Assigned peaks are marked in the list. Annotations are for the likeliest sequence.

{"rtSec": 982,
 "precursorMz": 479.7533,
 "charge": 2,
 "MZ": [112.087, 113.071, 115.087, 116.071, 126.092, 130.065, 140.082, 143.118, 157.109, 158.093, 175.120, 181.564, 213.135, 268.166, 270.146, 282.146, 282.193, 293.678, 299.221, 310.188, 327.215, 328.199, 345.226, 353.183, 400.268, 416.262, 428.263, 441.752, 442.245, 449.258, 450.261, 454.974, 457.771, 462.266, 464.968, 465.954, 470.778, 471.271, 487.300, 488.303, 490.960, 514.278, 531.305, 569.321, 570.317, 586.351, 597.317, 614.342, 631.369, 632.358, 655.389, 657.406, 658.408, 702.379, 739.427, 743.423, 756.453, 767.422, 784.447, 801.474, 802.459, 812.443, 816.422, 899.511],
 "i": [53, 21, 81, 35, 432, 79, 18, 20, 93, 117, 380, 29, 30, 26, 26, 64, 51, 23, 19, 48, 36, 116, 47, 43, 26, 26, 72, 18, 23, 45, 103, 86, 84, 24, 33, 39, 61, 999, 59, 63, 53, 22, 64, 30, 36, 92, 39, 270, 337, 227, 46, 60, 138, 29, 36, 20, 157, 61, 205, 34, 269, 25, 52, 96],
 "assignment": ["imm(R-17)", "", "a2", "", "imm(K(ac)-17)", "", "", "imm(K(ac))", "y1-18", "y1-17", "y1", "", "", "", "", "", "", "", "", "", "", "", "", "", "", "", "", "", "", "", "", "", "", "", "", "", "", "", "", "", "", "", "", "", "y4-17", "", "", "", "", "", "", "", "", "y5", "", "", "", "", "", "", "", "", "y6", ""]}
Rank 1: AANDK(ac)LER
Assignment confidence: 0.90
Modified residues: acetylation on K5; Monoisotopic mass: 957.4880 Da; Share of listed intensity explained: 21%; Bond coverage: 3 of 7; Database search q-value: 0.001; Organism: Saccharomyces cerevisiae; Measured neutral mass: 957.492 Da

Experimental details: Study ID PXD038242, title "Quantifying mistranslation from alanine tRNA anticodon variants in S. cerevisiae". Sample origin: Saccharomyces cerevisiae. Recorded for this sample: material: cells; medium: medium lacking leucine and uracil. Protease for the digest: trypsin. Precursors were fragmented using HCD; instrument: Orbitrap Eclipse.